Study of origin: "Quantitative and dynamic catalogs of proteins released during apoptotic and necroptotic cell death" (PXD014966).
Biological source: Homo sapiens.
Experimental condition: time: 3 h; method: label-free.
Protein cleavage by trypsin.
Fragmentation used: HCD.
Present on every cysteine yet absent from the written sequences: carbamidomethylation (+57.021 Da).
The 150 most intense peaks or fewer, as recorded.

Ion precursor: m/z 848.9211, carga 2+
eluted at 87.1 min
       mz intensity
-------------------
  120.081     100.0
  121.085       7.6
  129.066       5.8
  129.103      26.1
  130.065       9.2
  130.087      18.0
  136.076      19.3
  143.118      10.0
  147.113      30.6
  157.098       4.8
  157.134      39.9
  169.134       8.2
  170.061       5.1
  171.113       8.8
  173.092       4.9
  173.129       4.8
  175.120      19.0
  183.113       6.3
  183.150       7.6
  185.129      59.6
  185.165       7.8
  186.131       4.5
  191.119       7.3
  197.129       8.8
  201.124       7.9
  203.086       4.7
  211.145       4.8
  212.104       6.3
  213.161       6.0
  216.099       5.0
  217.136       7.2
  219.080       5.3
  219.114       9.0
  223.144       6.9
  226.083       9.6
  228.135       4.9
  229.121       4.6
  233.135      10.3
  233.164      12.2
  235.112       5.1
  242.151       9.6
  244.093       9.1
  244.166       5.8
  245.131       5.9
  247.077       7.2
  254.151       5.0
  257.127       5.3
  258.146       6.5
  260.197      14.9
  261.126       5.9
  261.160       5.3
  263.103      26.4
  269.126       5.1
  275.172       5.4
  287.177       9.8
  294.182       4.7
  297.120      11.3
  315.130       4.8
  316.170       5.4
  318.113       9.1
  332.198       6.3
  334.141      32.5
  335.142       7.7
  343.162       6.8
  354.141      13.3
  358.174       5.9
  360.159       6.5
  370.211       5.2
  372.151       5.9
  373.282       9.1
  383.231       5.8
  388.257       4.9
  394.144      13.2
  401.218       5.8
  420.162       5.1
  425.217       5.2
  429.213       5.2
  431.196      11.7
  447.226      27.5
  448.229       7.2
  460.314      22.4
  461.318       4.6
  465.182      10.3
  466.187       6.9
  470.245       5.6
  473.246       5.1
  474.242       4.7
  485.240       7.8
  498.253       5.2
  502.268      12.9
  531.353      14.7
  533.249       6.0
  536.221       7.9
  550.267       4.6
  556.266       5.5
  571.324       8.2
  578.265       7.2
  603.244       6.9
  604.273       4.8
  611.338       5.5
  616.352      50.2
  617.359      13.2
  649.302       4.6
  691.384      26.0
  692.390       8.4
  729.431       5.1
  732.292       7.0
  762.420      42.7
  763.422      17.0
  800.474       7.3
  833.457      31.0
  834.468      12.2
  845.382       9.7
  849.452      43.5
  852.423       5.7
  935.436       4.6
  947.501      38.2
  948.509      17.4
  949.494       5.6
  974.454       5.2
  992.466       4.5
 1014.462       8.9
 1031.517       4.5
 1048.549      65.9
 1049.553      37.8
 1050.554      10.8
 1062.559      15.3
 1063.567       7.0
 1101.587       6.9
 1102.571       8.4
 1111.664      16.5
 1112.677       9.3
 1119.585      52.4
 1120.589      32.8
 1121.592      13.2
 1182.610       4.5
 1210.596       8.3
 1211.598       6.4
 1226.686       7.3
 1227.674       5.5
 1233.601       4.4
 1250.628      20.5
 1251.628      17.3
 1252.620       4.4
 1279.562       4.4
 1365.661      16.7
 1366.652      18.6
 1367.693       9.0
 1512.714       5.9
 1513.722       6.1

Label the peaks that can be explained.
y1 +K (147.113) | y2 +L (260.197) | y3 +L (373.282) | y4 +S (460.314) | y5 +A (531.353) | y6 +C (691.384) | y7 +A (762.420) | y8 +A (833.457) | y9 +N (947.501) | y10 +T (1048.549) | y11 +A (1119.585) | y12 +M (1250.628) | y13 +D (1365.661) | y14 +F (1512.714) | b2 +LA (185.129) | b3 +F (332.198) | b4 +D (447.226) | b5 +M (578.265) | b6 +A (649.302) | b9 +TNA (935.436) | y1-H2O (129.103) | y1-NH3 (130.087) | y10-NH3 (1031.517) | y12-NH3 (1233.601) | b4-H2O (429.213) | a2 (157.134) | a5 (550.267) | int AT (173.092) | int SL-CO (173.129) | int SL-H2O (183.113) | int AF-CO (191.119) | int SL (201.124) | int MA (203.086) | int TN (216.099) | int DM-CO (219.080) | int AF (219.114) | int DM (247.077) | int NAA (257.127) | int FD (263.103) | int DMA (318.113) | int AFD (334.141) | int ATNA (358.174) | int FDM (394.144) | int AFDM (465.182) | F immonium (120.081) | F immonium+i (121.085) | b2+i (186.131) | int AFD+i (335.142) | b4+i (448.229) | y4+i (461.318) | int AFDM+i (466.187) | y6+i (692.390) | y7+i (763.422) | y8+i (834.468) | y9+i (948.509) | y10+i (1049.553) | y10+2i (1050.554) | y11+i (1120.589) | y11+2i (1121.592) | y12+i (1251.628) | y13+i (1366.652) | y14+i (1513.722)

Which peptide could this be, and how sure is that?
LAFDMATNAACASLLK [99%]

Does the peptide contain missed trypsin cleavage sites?
Zero.

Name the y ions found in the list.
y1, y2, y3, y4, y5, y6, y7, y8, y9, y10, y11, y12, y13 and y14.

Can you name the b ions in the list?
b2, b3, b4, b5, b6 and b9.